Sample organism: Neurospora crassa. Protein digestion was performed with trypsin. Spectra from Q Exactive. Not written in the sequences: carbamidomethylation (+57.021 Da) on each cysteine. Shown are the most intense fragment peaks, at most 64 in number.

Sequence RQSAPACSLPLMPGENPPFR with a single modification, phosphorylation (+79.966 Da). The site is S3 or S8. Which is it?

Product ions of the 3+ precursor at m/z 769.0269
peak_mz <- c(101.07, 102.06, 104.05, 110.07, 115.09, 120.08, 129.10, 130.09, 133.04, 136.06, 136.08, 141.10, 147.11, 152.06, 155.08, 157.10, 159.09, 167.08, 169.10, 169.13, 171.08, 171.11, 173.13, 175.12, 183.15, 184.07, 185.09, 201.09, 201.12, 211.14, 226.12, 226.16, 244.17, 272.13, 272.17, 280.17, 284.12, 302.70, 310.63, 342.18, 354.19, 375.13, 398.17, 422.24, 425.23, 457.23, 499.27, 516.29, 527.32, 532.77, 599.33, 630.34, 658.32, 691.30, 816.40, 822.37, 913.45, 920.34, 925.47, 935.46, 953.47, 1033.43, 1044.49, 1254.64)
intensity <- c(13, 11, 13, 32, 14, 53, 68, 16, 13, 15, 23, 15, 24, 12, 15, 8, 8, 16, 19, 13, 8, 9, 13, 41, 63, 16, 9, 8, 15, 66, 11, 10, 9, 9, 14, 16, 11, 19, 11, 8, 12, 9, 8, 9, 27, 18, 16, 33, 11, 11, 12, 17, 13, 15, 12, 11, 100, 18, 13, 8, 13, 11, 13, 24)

The site of modification is S3; the peptide is RQS[+79.9663]APACSLPLMPGENPPFR. S3 accounts for b5++ at 310.63 and b6+ at 691.30, which S8 cannot do.

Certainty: 0.99
Identified fragments: 175.12 = y1+; 516.29 = y4+; 630.34 = y5+; 816.40 = y7+; 913.45 = y8+; 457.23 = y8++; 1044.49 = y9+; 1254.64 = y11+; 310.63 = b5++; 691.30 = b6+; 499.27 = y4-NH3+; 354.19 = b3-H3PO4+; 425.23 = b4-H3PO4+; 920.34 = b8-H2O+; 953.47 = b9-H3PO4+; 1033.43 = b9-H2O+; 284.12 = internal-PGE; 342.18 = internal-PLM; 398.17 = internal-PGEN; 101.07 = immonium Q; 102.06 = immonium E; 104.05 = immonium M; 120.08 = immonium F; 133.04 = immonium C(cam)